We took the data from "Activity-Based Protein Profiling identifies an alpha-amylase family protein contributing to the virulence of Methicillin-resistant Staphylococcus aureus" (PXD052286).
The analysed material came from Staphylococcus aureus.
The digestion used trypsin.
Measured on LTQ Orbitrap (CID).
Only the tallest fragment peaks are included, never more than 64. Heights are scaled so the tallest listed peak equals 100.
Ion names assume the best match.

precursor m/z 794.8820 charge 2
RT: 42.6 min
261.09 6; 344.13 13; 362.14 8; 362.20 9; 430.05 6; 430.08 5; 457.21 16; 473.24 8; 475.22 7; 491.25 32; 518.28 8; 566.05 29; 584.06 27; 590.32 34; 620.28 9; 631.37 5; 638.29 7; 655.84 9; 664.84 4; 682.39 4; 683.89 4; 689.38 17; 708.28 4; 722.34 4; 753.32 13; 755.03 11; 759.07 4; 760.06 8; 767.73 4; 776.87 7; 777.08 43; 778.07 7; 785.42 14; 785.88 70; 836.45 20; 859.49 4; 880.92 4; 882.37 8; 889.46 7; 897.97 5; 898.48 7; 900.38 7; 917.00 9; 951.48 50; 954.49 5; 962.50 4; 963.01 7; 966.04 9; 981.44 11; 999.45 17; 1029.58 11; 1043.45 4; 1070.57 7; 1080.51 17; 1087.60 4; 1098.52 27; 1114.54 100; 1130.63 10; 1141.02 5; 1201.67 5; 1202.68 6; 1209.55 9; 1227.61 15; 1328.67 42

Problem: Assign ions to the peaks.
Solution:
b2	261.09
b3-H2O	344.13
b3	362.14
y3	362.20
b4-H2O	457.21
y4-H2O	473.24
b4	475.22
y4	491.25
y5	590.32
b5-H2O	620.28
b5	638.29
y11-H2O²⁺	655.84
y11²⁺	664.84
y6	689.38
b6	753.32
p-H2O²⁺	785.88
y7	836.45
b7-H2O	882.37
b7	900.38
y8	951.48
b8-H2O	981.44
b8	999.45
b9-H2O	1080.51
b9	1098.52
y9	1114.54
b10-H2O	1209.55
y11	1328.67

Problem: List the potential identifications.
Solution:
1. METIYDFVVETNK (confidence 99%)

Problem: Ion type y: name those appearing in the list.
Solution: y3, y4, y5, y6, y7, y8, y9 and y11.

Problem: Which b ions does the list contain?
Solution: b2, b3, b4, b5, b6, b7, b8 and b9.

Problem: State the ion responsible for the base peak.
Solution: m/z 1114.54 represents y9, namely the last 9 residues (YDFVVETNK), charge 1+.

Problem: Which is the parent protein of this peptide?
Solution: Glutathione peroxidase homolog BsaA (bsaA, P64290), residues 1 to 13.